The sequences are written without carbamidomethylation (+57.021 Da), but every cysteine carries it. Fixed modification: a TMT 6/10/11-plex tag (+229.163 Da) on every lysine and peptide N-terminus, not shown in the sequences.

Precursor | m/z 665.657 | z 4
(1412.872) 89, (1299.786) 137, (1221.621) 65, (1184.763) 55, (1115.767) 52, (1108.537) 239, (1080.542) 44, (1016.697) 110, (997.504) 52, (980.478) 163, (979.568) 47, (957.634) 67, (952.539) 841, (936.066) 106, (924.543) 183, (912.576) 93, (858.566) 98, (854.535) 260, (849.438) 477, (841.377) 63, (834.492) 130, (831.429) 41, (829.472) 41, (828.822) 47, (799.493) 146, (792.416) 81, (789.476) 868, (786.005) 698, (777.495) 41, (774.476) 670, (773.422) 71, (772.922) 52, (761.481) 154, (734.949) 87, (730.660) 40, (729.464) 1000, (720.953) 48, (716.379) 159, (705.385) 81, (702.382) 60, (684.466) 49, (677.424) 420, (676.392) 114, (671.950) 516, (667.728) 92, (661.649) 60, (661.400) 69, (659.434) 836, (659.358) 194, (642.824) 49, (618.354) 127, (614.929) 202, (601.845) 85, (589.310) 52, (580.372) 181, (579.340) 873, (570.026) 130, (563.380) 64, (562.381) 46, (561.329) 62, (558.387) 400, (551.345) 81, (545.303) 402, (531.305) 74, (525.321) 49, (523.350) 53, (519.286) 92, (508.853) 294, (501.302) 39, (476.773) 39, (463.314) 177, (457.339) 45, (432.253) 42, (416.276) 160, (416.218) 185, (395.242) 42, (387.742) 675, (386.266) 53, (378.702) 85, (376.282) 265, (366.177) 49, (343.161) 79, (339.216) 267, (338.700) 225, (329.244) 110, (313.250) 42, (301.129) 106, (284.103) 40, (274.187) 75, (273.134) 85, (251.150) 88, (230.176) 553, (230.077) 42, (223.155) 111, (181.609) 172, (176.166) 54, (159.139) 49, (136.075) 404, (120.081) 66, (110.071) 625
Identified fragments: 376.282: y1; 463.314: y2; 562.381: y3; 659.434: y4; 1016.697: y5; 508.853: y5^2; 1115.767: y6; 558.387: y6^2; 614.929: y7^2; 671.950: y8^2; 729.464: y9^2; 786.005: y10^2; 854.535: y11^2; 570.026: y11^3; 936.066: y12^2; 329.244: b1; 416.276: b2; 579.340: b3; 676.392: b4; 789.476: b5; 952.539: b6; 545.303: b7^2; 601.845: b8^2; 659.358: b9^2; 716.379: b10^2; 772.922: b11^2; 667.728: b13^3; 223.155: y2-H2O^2; 720.953: y9-NH3^2; 777.495: y10-NH3^2; 561.329: b3-H2O; 551.345: a3; 761.481: a5; 924.543: a6; 661.400: precursor-NH3^4; 230.077: internal-DN; 251.150: internal-HI; 273.134: internal-YH-CO; 301.129: internal-YH; 343.161: internal-IDN; 366.177: internal-HID; 457.339: internal-VK; 684.466: internal-NIVK; 110.071: immonium H; 136.075: immonium Y; 661.649: precursor-NH3^4 13C; 773.422: b11^2 13C
Interpretation: VSYPIYHIDNIVKPVSK 99%
Molecular formula: C117[13C]12H206N25[15N]3O31
Theoretical neutral mass: 2658.5717 Da
Explained intensity: 62%
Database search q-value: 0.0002
Source protein: Phosphoenolpyruvate carboxykinase (ATP) (pckA, Q8X733)
Position in protein: 334-350
Protein's organism: Escherichia coli
Measured neutral mass: 2658.599 Da
Order taken from the database: none

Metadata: Organism(s): Escherichia coli. Recorded for this sample: strain: DH5-alpha; material: cell lysate digest; medium: LB broth. Proteins were subjected to digestion with trypsin. Fragmentation was carried out by HCD, with Orbitrap Fusion as the instrument.